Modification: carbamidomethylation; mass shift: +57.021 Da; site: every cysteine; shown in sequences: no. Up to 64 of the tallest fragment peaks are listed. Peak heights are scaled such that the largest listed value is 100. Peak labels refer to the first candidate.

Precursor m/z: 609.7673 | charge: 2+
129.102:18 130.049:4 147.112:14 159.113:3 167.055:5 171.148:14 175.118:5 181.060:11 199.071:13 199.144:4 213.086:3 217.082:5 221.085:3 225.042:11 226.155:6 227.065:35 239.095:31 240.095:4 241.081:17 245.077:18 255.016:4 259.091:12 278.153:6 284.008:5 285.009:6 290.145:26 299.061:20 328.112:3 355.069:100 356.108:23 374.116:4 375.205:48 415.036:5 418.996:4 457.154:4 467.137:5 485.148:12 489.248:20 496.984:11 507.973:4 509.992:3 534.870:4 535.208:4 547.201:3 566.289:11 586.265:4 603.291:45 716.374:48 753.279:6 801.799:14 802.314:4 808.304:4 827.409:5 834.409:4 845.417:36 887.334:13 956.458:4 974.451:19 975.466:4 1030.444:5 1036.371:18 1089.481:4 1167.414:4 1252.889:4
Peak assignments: 129.102 -> y1-H2O | 147.112 -> y1 | 217.082 -> a2 | 227.065 -> b2-H2O | 241.081 -> internal-EE-H2O | 245.077 -> b2 | 259.091 -> internal-EE | 278.153 -> y2 | 356.108 -> b3-H2O | 374.116 -> b3 | 375.205 -> y3 | 485.148 -> b4-H2O | 489.248 -> y4 | 586.265 -> y5-NH3 | 603.291 -> y5 | 716.374 -> y6 | 827.409 -> y7-H2O | 845.417 -> y7 | 974.451 -> y8 | 1089.481 -> y9
Peptide: EDEELNNPMK - firm, 99%
Intensity explained: 48%; From protein: Splicing factor YJU2 (YJU2, Q9BW85); Taxon: Homo sapiens; Precursor neutral mass: 1217.520 Da; Residues whose order the peaks leave open: none

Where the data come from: The sample is from Homo sapiens. Digestion was done with trypsin. Spectra were acquired by HCD fragmentation.